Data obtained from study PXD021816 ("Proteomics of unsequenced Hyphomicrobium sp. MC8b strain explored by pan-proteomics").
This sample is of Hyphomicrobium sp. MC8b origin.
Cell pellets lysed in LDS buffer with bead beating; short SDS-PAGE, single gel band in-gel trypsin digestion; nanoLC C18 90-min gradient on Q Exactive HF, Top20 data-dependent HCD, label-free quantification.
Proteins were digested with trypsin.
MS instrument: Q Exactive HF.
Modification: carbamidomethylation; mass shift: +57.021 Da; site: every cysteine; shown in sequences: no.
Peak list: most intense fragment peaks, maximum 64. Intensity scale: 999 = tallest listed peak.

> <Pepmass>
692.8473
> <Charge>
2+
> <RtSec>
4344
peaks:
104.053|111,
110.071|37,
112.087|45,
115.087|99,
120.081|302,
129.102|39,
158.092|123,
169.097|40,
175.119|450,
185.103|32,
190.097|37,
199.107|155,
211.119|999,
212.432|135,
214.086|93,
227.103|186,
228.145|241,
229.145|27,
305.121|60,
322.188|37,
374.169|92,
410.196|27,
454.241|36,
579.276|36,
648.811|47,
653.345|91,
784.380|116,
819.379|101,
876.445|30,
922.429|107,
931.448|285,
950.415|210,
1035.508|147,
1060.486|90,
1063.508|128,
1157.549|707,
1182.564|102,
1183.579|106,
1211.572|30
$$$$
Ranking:
1. ARPEFMSMLFR (very high)
Elemental formula: C62H97N17O15S2
Theoretical neutral mass: 1383.6791 Da
Precursor error: +0.6 ppm
Bonds covered: 9 of 10
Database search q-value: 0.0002
From protein: Transcription termination/antitermination protein NusA (nusA, A0A1I7NTK1)
Observed mass: 1383.680 Da
Order taken from the database: A1-R2
Assigned peaks:
175.119: y1
322.188: y2
653.345: y5
784.380: y6
931.448: y7
1060.486: y8
1157.549: y9
579.276: y9(2+)
228.145: b2
454.241: b4
819.379: b7
410.196: b7(2+)
950.415: b8
1063.508: b9
158.092: y1-NH3
648.811: y10-NH3(2+)
211.119: b2-NH3
922.429: a8
1035.508: a9
199.107: internal PE-CO
227.103: internal PE
374.169: internal PEF
104.053: imm M
112.087: imm R-NH3
120.081: imm F